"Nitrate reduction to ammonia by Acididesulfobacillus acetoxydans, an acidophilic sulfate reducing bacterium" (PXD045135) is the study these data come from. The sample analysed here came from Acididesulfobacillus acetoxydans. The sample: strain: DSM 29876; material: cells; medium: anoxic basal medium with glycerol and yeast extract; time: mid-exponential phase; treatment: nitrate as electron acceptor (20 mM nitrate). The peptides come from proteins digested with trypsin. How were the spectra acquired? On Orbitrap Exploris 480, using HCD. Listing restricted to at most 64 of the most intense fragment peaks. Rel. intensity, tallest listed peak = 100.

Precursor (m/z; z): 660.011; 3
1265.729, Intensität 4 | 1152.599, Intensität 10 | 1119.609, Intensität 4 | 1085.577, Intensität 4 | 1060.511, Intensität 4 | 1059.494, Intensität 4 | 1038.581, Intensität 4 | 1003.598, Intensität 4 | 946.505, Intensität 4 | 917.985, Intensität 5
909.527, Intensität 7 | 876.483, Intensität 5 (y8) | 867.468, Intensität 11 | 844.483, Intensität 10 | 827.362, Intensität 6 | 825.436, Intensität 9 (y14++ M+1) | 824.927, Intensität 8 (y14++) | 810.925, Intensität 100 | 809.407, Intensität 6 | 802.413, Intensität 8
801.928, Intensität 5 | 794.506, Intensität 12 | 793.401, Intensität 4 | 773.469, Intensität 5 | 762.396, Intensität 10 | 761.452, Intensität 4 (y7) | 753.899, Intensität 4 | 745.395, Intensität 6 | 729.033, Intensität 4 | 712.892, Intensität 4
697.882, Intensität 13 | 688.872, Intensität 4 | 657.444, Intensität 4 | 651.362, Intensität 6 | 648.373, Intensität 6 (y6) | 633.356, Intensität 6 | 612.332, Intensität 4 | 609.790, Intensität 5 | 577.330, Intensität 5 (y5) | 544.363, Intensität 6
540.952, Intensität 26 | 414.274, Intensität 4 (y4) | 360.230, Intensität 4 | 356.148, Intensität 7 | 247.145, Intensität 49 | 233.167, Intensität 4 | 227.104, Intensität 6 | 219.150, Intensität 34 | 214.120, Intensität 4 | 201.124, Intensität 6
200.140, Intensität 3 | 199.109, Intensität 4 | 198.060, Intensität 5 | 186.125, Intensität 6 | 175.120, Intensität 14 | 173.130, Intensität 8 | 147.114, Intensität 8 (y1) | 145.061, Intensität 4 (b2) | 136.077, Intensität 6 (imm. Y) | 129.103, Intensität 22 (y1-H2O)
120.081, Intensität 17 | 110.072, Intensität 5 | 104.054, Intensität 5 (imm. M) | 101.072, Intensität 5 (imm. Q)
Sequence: SGGQMDRIEKDIAYGPLK, very likely, 90%
Intensity explained: 16%; Bonds covered: 8 of 17; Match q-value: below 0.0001; Protein: Stage 0 sporulation protein A homolog (DEACI_3348, A0A8S0W9K8); Stretches of unproven order: S1-G2, G3-Q4, M5-K10, G15-L17